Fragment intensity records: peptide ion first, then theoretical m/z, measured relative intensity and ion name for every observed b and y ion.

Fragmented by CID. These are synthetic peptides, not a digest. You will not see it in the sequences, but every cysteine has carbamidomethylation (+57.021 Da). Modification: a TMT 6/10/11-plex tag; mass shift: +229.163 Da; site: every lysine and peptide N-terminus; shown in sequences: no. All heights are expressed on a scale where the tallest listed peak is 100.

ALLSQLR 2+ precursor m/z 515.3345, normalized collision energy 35
  742.466 = 100 = b5
  527.375 = 61 = b3
  414.291 = 56 = b2
  729.462 = 53 = y6
  855.550 = 52 = b6
  301.207 = 37 = b1
  616.378 = 37 = y5
  175.119 = 33 = y1
  614.407 = 33 = b4
  503.294 = 20 = y4
  288.203 = 6 = y2
  416.262 = 4 = y3

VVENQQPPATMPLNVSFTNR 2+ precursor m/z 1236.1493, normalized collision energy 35
  1544.789 = 100 = y14
  927.510 = 77 = b6
  1047.558 = 37 = y9
  799.451 = 24 = b5
  1447.736 = 12 = y13
  1178.599 = 11 = y10
  1424.740 = 11 = b11
  557.350 = 10 = b3
  671.393 = 9 = b4
  624.310 = 8 = y5
  1279.646 = 8 = y11
  1293.700 = 6 = b10
  1672.848 = 6 = y15
  428.307 = 5 = b2
  1192.652 = 5 = b9
  1350.683 = 5 = y12
  1914.949 = 5 = y17
  837.421 = 4 = y7
  1024.562 = 4 = b7
  723.378 = 3 = y6
  772.898 = 3 = y14 2+
  900.957 = 3 = y16 2+
  1847.989 = 3 = b15
  537.278 = 2 = y4
  1634.877 = 2 = b13
  1748.920 = 2 = b14
  1800.906 = 2 = y16

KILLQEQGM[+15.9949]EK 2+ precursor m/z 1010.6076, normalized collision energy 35
  376.276 = 100 = y1
  926.680 = 100 = b4
  1183.781 = 100 = b6
  1644.939 = 100 = b10
  587.428 = 67 = b1
  700.512 = 67 = b2
  813.596 = 67 = b3
  837.434 = 67 = y5
  966.476 = 67 = y6
  1054.739 = 67 = b5
  1311.840 = 67 = b7
  1320.703 = 67 = y9
  1433.787 = 67 = y10
  505.318 = 33 = y2
  709.375 = 33 = y4
  822.973 = 33 = b10 2+
  1094.535 = 33 = y7

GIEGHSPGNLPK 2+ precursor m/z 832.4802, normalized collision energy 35
  473.328 = 100 = y2
  854.530 = 94 = y6
  810.431 = 76 = b6
  1191.632 = 54 = b10
  723.399 = 41 = b5
  941.562 = 39 = y7
  529.318 = 34 = b3
  1078.621 = 33 = y8
  586.340 = 31 = b4
  1135.642 = 26 = y9
  376.276 = 13 = y1
  400.276 = 10 = b2
  757.477 = 10 = y5
  1264.685 = 8 = y10
  700.456 = 6 = y4
  287.192 = 5 = b1
  568.325 = 5 = y9 2+
  539.778 = 3 = b9 2+
  596.320 = 3 = b10 2+
  964.505 = 3 = b8
  1288.685 = 3 = b11
  644.846 = 2 = b11 2+
  907.484 = 2 = b7
  632.846 = 1 = y10 2+
  1377.769 = 1 = y11

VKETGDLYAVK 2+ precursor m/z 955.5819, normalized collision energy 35
  1088.635 = 100 = b6
  822.529 = 94 = y5
  1534.888 = 41 = b10
  376.276 = 36 = y1
  1435.820 = 30 = b9
  718.414 = 26 = b9 2+
  1364.783 = 26 = b8
  546.381 = 23 = y3
  791.466 = 23 = y10 2+
  815.539 = 21 = b3
  1095.625 = 21 = y8
  475.344 = 20 = y2
  937.556 = 18 = y6
  686.497 = 12 = b2
  709.445 = 12 = y4
  1581.925 = 12 = y10
  544.821 = 11 = b6 2+
  1201.719 = 11 = b7
  1224.667 = 11 = y9
  994.577 = 10 = y7
  682.895 = 9 = b8 2+
  767.948 = 9 = b10 2+
  916.587 = 8 = b4
  601.363 = 6 = b7 2+
  973.608 = 4 = b5
  329.239 = 3 = b1
  469.281 = 1 = y6 2+
  487.308 = 1 = b5 2+